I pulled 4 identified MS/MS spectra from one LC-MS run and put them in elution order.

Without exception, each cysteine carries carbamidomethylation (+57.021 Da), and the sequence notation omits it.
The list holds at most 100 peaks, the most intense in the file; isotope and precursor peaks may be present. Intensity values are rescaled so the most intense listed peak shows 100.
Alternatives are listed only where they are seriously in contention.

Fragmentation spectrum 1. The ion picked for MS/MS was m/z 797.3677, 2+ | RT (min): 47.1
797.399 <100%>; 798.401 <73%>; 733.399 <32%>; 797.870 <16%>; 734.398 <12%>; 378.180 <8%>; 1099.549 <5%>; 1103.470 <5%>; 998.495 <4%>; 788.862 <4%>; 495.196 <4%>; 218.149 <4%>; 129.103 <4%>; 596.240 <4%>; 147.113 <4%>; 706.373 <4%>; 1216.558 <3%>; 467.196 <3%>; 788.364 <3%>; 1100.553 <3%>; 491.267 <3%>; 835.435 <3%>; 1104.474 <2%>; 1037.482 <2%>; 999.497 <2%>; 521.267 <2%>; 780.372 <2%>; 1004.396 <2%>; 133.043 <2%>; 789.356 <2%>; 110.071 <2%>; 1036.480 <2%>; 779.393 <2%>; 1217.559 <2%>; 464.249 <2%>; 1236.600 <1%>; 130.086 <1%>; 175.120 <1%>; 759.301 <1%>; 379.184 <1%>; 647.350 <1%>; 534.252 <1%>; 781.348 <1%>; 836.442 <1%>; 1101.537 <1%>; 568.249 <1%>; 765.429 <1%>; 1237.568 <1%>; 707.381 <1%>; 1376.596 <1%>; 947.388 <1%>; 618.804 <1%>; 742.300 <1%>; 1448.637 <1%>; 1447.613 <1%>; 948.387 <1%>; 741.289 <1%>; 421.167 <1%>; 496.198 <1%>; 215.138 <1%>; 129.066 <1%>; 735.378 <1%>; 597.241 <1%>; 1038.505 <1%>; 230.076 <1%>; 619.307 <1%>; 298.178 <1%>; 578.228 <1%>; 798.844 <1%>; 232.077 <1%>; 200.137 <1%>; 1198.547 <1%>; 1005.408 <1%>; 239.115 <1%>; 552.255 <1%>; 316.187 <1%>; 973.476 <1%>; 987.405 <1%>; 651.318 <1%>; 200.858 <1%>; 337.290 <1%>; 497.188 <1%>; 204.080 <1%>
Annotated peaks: y1 +K (147.113), y2 +A (218.149), y3 +C (378.180), y4 +I (491.267), y6 +GV (647.350), y8 +TS (835.435), y9 +Y (998.495), y10 +T (1099.549), y11 +H (1236.600), y11^2+ (618.804), b2 +GA (129.066), b5 +NDH (495.196), b6 +T (596.240), b7 +Y (759.301), b9 +TS (947.388), b10 +G (1004.396), b11 +V (1103.470), b12 +I (1216.558), b13 +C (1376.596), b14 +A (1447.613), y1-H2O (129.103), y1-NH3 (130.086), y2-H2O (200.137), y13-NH3 (1448.637), b6-H2O (578.228), b7-H2O (741.289), b12-H2O (1198.547), a5 (467.196), a6 (568.249), p-H2O^2+ (788.364), p-NH3^2+ (788.862), internal ND (230.076), internal HT (239.115), H immonium (110.071), C(cam) immonium (133.043), y3 iso1 (379.184), b5 iso1 (496.198), b6 iso1 (597.241), y11^2+ iso1 (619.307), y8 iso1 (836.442), b9 iso1 (948.387), y9 iso1 (999.497), b10 iso1 (1005.408), y10 iso1 (1100.553), b11 iso1 (1104.474), b12 iso1 (1217.559)
Call: GANDHTYTSGVICAK
Reliability: almost certain, 99%
Could also be: -
Calculated mass: 1592.7253 Da

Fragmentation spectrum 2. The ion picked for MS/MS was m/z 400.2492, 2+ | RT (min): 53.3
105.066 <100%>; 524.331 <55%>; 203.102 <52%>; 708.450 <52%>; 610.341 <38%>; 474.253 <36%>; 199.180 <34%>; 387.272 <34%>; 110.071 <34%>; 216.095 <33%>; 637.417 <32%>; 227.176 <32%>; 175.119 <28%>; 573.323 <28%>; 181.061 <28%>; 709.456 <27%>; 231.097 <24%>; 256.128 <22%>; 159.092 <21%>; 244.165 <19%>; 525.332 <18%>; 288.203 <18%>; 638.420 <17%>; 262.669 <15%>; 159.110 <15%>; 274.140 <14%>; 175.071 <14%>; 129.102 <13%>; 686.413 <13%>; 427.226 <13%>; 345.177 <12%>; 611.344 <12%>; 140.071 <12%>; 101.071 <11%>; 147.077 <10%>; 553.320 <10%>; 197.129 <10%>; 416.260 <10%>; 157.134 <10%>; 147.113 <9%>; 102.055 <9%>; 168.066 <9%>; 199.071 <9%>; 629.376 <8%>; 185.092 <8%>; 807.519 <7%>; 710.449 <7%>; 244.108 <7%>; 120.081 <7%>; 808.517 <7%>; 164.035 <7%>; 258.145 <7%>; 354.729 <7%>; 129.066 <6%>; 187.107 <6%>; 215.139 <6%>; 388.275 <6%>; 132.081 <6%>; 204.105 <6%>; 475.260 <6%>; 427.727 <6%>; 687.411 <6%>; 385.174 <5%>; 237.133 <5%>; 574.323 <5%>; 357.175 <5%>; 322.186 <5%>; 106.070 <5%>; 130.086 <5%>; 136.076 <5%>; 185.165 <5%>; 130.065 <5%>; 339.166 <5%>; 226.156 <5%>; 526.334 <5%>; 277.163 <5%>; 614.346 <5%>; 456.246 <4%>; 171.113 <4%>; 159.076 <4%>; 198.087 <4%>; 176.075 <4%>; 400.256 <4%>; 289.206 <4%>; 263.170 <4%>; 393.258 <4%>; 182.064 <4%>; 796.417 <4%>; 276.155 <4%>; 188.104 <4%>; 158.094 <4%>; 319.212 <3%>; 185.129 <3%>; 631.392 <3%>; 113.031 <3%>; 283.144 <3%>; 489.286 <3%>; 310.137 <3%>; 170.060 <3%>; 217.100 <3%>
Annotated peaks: y1 +K (147.113), y2 +E (276.155), y4 +PT (474.253), y5 +V (573.323), y6 +L (686.413), b2 +IL (227.176), y1-H2O (129.102), y1-NH3 (130.086), y2-H2O (258.145), y4-H2O (456.246), a2 (199.180), E immonium (102.055), y4 iso1 (475.260), y5 iso1 (574.323), y6 iso1 (687.411)
Call: ILVPTEK
Reliability: highly likely, 90%
Could also be: -
Calculated mass: 798.4851 Da
Another precursor seems to contribute: SQSSVALHVLR [z=3] - y1 (175.119), b2 (216.095), y2 (288.203), y3 (387.272), y4 (524.331), y5 (637.417), y6 (708.450), y7 (807.519)

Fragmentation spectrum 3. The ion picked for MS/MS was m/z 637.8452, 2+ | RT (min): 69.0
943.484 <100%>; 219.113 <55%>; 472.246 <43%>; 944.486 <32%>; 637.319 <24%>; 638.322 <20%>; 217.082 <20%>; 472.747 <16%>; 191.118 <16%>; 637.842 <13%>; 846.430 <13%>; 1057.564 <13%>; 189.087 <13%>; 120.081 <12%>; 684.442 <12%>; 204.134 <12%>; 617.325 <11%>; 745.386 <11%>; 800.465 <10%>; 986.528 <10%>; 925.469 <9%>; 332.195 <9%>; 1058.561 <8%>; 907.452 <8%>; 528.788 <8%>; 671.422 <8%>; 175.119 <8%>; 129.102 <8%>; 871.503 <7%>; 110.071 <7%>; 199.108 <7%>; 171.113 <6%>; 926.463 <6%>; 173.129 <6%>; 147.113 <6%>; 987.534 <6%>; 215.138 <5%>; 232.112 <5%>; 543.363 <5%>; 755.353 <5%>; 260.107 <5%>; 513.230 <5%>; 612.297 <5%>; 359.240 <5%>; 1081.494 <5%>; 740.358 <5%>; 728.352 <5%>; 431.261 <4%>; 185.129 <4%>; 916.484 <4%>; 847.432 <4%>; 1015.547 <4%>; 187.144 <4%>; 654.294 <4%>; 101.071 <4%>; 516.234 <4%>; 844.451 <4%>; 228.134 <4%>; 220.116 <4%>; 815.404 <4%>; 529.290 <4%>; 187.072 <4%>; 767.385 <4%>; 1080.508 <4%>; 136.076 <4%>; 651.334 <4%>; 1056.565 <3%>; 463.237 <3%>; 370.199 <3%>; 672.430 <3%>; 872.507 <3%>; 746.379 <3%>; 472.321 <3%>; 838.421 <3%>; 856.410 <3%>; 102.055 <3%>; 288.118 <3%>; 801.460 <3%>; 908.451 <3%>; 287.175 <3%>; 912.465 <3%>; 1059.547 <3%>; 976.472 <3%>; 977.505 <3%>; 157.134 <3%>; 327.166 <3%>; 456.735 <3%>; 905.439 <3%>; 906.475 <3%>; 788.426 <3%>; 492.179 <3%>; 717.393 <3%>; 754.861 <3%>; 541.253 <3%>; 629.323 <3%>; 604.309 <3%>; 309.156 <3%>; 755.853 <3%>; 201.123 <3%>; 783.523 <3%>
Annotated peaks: y1 +K (147.113), y2 +G (204.134), y4 +VQ (431.261), y6 +GE (617.325), y7 +Q (745.386), y8 +T (846.430), y9^2+ +P (472.246), y10 +I (1056.565), y10^2+ (528.788), b2 +FA (219.113), b3 +I (332.195), b9 (943.484), y1-H2O (129.102), y7-NH3 (728.352), y9-H2O^2+ (463.237), b9-H2O (925.469), a2 (191.118), p-NH3^2+ (629.323), p^2+ (637.842), internal AI-CO (157.134), internal PT-CO (171.113), internal AI (185.129), internal GE (187.072), internal PT (199.108), internal VQ (228.134), internal PTQ-H2O (309.156), internal PTQ (327.166), internal PTQGE (513.230), internal PTQGEV (612.297), Q immonium (101.071), E immonium (102.055), F immonium (120.081), b2 iso1 (220.116), y9^2+ iso1 (472.747), y10^2+ iso1 (529.290), y8 iso1 (847.432), b9 iso1 (944.486)
Call: FAIPTQGEVQGK
Reliability: highly likely, 90%
Could also be: -
Calculated mass: 1273.6667 Da
Another precursor seems to contribute: CVVQALAAETGR [z=2] - y1 (175.119), b2 (260.107), y6 (604.309), y7 (717.393), y8 (788.426), y9 (916.484), y10 (1015.547)

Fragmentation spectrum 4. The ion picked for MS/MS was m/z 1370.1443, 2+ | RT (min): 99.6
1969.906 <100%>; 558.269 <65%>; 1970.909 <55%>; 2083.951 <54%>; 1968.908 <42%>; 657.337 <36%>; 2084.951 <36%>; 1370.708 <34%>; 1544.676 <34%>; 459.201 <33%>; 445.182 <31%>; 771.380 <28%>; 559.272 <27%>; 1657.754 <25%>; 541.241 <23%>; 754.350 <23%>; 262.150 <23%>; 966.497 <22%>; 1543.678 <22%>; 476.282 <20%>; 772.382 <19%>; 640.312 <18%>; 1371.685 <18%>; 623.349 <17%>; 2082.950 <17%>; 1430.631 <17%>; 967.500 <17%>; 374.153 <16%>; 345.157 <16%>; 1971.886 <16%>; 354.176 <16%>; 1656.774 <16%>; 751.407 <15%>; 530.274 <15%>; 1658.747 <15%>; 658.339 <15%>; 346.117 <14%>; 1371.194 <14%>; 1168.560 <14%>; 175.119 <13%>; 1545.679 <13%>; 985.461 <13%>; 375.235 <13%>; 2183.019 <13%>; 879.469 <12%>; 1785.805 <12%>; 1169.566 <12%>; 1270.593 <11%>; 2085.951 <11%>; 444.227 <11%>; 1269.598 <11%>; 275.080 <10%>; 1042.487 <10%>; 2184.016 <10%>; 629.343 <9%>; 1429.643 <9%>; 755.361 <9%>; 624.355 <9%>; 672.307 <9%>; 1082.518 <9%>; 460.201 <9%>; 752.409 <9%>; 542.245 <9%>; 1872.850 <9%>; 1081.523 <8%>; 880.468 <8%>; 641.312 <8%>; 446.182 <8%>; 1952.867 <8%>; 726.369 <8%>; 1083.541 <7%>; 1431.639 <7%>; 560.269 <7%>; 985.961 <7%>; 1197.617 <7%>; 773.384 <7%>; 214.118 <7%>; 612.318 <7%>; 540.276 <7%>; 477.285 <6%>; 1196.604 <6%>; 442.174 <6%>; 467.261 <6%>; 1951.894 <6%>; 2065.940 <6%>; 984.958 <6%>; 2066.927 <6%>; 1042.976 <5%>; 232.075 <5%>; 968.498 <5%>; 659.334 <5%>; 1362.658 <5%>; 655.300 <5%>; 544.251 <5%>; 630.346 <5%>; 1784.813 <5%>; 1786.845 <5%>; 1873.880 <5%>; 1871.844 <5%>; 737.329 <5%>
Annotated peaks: y1 +R (175.119), y2 +S (262.150), y3 +L (375.235), y4 +T (476.282), y5 +F (623.349), y6 +Q (751.407), y8 +GA (879.469), y9 +S (966.497), y10 +D (1081.523), y11 +S (1168.560), y12 +T (1269.598), y13 +C (1429.643), y14 +N (1543.678), y15 +L (1656.774), y16 +Q (1784.813), y17 +S (1871.844), y18 +P (1968.908), y18^2+ (984.958), y19 +N (2082.950), b2 +VN (214.118), b3 +C (374.153), b4 +A (445.182), b5 +L (558.269), b6 +V (657.337), b7 +N (771.380), b11 (1196.604), y18-NH3 (1951.894), y19-NH3 (2065.940), y20-H2O^2+ (1082.518), b5-NH3 (541.241), b6-NH3 (640.312), b7-NH3 (754.350), a5 (530.274), a6 (629.343), internal CA (232.075), internal NC (275.080), internal CAL (345.157), internal NCA (346.117), internal CALV (444.227), internal NCAL (459.201), internal PSQLN (540.276), b4 iso1 (446.182), internal NCAL iso1 (460.201), y4 iso1 (477.285), b5-NH3 iso1 (542.245), b5 iso1 (559.272), y5 iso1 (624.355), a6 iso1 (630.346), b6-NH3 iso1 (641.312), b6 iso1 (658.339), y6 iso1 (752.409), b7 iso1 (772.382), b7 iso2 (773.384), y8 iso1 (880.468), y9 iso1 (967.500), y9 iso2 (968.498), y18^2+ iso1 (985.461), y18^2+ iso2 (985.961), y11 iso1 (1169.566), b11 iso1 (1197.617), y12 iso1 (1270.593), y14 iso1 (1544.676), y14 iso2 (1545.679), y17 iso1 (1872.850), y19-NH3 iso1 (2066.927)
Call: VNCALVNPSQLNCTSDSGAQFTLSR
Reliability: almost certain, 98%
Could also be: -
Calculated mass: 2738.2752 Da

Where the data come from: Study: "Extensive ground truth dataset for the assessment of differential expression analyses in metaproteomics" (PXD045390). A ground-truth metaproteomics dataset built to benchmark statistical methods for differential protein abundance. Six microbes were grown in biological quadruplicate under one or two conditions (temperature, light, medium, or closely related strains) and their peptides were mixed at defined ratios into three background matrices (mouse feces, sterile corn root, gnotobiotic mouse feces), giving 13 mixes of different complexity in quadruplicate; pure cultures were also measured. Peptides were produced with trypsin as the protease. Mass spectrometer Orbitrap Exploris 480, fragmentation HCD.